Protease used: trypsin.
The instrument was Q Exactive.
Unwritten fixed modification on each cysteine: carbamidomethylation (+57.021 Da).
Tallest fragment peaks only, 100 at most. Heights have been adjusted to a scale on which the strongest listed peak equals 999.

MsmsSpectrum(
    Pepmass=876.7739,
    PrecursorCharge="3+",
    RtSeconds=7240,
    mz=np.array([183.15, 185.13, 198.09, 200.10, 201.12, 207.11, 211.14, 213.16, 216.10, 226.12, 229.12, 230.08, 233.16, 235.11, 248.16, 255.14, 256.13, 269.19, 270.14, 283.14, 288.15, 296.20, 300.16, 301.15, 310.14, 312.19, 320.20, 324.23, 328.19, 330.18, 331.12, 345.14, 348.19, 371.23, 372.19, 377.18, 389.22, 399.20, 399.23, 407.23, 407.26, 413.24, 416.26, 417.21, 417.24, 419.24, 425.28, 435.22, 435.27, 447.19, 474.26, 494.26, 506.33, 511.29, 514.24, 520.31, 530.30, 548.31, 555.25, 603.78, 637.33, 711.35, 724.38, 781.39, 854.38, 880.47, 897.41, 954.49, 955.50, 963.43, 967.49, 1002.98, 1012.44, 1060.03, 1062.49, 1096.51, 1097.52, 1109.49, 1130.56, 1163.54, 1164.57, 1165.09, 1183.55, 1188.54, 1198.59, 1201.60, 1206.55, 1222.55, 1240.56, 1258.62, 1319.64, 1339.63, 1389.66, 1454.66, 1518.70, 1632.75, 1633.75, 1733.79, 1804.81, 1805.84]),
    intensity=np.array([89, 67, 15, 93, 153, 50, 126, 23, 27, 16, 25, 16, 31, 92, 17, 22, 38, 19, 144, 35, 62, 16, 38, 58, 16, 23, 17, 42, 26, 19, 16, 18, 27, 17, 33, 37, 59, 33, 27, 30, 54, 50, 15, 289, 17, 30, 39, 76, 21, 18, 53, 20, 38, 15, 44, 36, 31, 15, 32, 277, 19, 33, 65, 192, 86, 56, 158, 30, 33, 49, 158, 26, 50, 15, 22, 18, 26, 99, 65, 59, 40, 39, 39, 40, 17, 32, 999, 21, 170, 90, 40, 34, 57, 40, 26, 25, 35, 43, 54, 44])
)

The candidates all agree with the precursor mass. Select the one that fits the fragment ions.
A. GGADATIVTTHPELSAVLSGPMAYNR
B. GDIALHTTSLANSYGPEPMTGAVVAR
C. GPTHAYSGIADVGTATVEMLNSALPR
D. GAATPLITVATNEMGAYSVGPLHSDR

It's D: GAATPLITVATNEMGAYSVGPLHSDR. The number of matched b and y ions is 0 for A, 0 for B, 1 for C and 17 for D.

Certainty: almost certain, 99%
Peak labels:
ion	m/z
y3 +SDR	377.18
y4 +H	514.24
y6 +PL	724.38
y7 +G	781.39
y8 +V	880.47
y9 +S	967.49
y10 +Y	1130.56
y11 +A	1201.60
y12 +G	1258.62
y13 +M	1389.66
y14 +E	1518.70
y15 +N	1632.75
y16 +T	1733.79
y19++ +TVA	1002.98
b3 +GAA	200.10
b4 +T	301.15
b6 +PL	511.29
b4-H2O	283.14
ATP internal	270.14
TPL internal	312.19
PLI internal	324.23
TNE internal	345.14
TPLI internal	425.28
y15 isotope	1633.75
Another precursor seems to contribute: SISFIPPDGEYELMR, 2+, precursor 877.43. Ions: b2 201.12, b3 288.15, y3 419.24, b4 435.22, b5 548.31, y5 711.35, y7 897.41, y8 1012.44, y9 1109.49, y10 1206.55, y11 1319.64